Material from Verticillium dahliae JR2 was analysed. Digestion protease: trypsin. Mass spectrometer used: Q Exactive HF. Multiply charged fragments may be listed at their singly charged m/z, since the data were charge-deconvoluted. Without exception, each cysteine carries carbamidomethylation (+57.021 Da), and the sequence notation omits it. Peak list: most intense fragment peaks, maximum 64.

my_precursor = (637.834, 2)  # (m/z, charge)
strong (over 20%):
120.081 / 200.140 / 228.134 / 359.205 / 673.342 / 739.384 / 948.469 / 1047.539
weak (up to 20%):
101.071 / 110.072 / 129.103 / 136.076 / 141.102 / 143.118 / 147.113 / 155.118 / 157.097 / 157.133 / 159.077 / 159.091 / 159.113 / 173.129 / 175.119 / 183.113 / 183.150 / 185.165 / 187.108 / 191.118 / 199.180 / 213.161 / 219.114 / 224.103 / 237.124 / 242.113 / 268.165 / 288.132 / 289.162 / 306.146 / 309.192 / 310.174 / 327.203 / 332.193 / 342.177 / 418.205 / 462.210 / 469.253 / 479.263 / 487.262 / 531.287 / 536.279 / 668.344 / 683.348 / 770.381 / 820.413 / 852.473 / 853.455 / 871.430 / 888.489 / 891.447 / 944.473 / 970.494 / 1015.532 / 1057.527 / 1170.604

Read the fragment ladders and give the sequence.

Charge 2+ and m/z 637.834 put the neutral mass of the precursor at 1273.653 Da.

y ions in order from the C-terminus, measured from water plus a proton (19.018):
y1 175.119: +156.101 = R
y3 359.205: +184.086 = a gap that could be P + S
y4 487.262: +128.057 = Q
y5 673.342: +186.080 = W
y6 820.413: +147.071 = F
y7 891.447: +71.034 = A
y8 948.469: +57.022 = G
y9 1047.539: +99.070 = V
Intact peptide (MH+) less the final y ion: 227.12 = a gap that could be A + R, or L/I + N, or Q + V

The b-ion series, read from the N-terminus, with a start of 1.007 (one proton):
b2 228.134: +227.127 = a gap that could be A + R, or L/I + N, or Q + V
b3 327.203: +99.069 = V

From these steps alone: {227.127}VGAFWQ{184.086}R.

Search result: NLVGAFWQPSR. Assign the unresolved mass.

227.127: NL, 227.127 by calculation
184.086: PS, 184.085 by calculation
The peptide's calculated mass is 1273.657 Da.

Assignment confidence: confident
What each peak is: 175.119 [y1]; 359.205 [y3]; 487.262 [y4]; 673.342 [y5]; 820.413 [y6]; 891.447 [y7]; 948.469 [y8]; 1047.539 [y9]; 228.134 [b2]; 327.203 [b3]; 342.177 [y3-NH3]; 469.253 [y4-H2O]; 309.192 [b3-H2O]; 310.174 [b3-NH3]; 200.140 [a2]; 129.103 [int. VG-CO]; 157.097 [int. VG]; 185.165 [int. LV-CO]; 191.118 [int. AF-CO]; 213.161 [int. LV]; 219.114 [int. AF]; 462.210 [int. FWQ]; 101.071 [imm. Q]; 120.081 [imm. F]; 159.091 [imm. W]